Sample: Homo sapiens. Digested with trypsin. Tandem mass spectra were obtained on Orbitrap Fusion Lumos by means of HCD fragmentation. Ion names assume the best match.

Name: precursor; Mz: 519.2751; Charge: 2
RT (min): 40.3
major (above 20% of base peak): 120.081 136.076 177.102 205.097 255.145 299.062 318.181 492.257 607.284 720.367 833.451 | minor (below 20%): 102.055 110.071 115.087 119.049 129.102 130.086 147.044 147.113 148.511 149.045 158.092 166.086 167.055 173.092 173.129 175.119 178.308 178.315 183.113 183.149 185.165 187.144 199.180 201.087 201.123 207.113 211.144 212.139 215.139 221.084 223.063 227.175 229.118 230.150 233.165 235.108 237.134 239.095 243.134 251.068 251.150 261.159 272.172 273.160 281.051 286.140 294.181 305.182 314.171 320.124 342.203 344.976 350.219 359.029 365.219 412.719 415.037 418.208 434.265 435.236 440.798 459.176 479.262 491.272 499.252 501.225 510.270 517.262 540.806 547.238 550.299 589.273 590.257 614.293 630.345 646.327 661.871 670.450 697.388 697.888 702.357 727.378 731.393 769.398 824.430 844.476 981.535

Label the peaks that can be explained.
{"120.081": "F immonium", "136.076": "Y immonium", "158.092": "y(1)-NH3", "175.119": "y(1)", "177.102": "a(2)", "199.180": "LI-CO internal", "201.123": "ID-CO internal", "205.097": "b(2)", "227.175": "LI internal", "229.118": "ID internal", "233.165": "FL-CO internal", "255.145": "y(2)-NH3", "261.159": "FL internal", "272.172": "y(2)", "286.140": "IDG internal", "318.181": "b(3)", "342.203": "LID internal", "418.208": "y(3)-NH3", "435.236": "y(3)", "492.257": "y(4)", "510.270": "prec-H2O++", "589.273": "y(5)-H2O", "590.257": "y(5)-NH3", "607.284": "y(5)", "702.357": "y(6)-H2O", "720.367": "y(6)", "833.451": "y(7)"}

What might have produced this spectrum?
GFLIDGYPR
How sure: 99%